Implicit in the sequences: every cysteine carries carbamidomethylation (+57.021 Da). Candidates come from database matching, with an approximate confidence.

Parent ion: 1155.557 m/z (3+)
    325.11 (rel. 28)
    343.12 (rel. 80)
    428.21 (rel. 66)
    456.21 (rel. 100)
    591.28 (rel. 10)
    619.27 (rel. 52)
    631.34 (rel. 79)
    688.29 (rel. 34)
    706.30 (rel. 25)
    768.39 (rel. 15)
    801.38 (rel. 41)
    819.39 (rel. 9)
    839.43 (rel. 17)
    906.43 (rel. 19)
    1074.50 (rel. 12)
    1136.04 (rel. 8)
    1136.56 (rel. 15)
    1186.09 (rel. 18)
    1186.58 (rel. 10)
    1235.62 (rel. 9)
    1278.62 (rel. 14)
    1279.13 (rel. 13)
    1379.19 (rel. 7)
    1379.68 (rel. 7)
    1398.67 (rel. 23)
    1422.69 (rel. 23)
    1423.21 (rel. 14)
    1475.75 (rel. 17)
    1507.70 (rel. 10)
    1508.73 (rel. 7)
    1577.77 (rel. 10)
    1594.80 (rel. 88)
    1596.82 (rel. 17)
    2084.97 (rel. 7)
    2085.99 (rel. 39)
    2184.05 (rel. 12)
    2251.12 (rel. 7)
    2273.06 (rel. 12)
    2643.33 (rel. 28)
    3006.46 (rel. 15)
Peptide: STPNPN[+0.9840]GISQPLTAESFQSQVTMTQEPWFIK
Confidence in the match: low, 60%
Competing matches: STPN[+0.9840]PNGISQPLTAESFQSQVTMTQEPWFIK (very low, 15%)
Neutral mass: 3463.649 Da
Peak assignments, assuming the first: 801.38 is y6-18, 819.39 is y6, 1186.09 is y20^2, 1379.19 is b26-18^2, 1398.67 is y24^2, 1475.75 is y26-18^2, 1507.70 is y12, 1577.77 is y13-17 or b16-18, 1594.80 is y13, 2085.99 is y17 or b20

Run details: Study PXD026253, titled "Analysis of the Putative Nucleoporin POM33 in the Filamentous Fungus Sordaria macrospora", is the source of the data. organism=Sordaria macrospora. Experimental condition: material: mycelium; medium: biomalt maize medium (BMM), liquid; time: 3 days growth; extract: anti-TagRFP-T pulldown, in-gel tryptic digest. Peptides were generated by digestion with trypsin. MS used: Q Exactive HF. Fragments were measured at unit resolution, so match them within 0.5 m/z.